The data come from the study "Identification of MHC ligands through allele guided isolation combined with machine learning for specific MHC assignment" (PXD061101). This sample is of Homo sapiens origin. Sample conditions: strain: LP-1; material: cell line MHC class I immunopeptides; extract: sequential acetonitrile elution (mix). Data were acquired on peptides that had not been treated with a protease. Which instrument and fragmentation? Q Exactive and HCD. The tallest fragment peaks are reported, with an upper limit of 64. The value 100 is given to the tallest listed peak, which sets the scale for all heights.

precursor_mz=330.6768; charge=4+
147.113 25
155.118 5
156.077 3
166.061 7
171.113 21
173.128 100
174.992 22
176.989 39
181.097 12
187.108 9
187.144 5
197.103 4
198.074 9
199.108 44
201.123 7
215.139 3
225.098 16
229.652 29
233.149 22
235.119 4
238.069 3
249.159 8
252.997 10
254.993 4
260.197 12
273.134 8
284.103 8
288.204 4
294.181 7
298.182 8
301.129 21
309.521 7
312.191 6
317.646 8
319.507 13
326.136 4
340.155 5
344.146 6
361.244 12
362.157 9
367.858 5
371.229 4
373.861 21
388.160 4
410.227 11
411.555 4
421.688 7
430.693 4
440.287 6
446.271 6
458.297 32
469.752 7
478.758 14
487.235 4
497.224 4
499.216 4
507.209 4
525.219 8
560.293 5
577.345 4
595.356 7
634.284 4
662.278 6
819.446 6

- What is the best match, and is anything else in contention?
  SIYHSHHPTLK, 0.99

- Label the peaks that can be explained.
  147.113 is y1, 171.113 is int. PT-CO, 173.128 is a2, 181.097 is int. PT-H2O, 187.144 is int. TL-CO, 197.103 is int. HS-CO, 199.108 is int. PT, 201.123 is b2, 215.139 is int. TL, 225.098 is int. HS, 229.652 is y4²⁺, 235.119 is int. HP, 260.197 is y2, 273.134 is int. YH-CO, 294.181 is int. PTL-H2O, 298.182 is y5²⁺, 301.129 is int. YH, 312.191 is int. PTL, 319.507 is y8³⁺, 344.146 is int. HSH-H2O, 361.244 is y3, 362.157 is int. HSH, 373.861 is y9³⁺, 388.160 is int. YHS, 410.227 is y7²⁺, 411.555 is y10³⁺, 440.287 is y4-H2O, 458.297 is y4, 469.752 is y8-H2O²⁺, 478.758 is y8²⁺, 499.216 is int. HSHH, 525.219 is int. YHSH, 560.293 is y9²⁺, 577.345 is y5-H2O, 595.356 is y5, 819.446 is y7

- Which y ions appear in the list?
  y1, y2, y3, y4, y5, y7, y8, y9 and y10.

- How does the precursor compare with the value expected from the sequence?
  The theoretical m/z is 330.6768, which gives an error of -0.1 ppm.

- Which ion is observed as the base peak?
  m/z 173.128 represents a2, namely the first 2 residues (SI), charge 1+, minus CO.

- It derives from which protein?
  Dynamin-like GTPase OPA1, mitochondrial (OPA1, O60313), residues 39 to 49.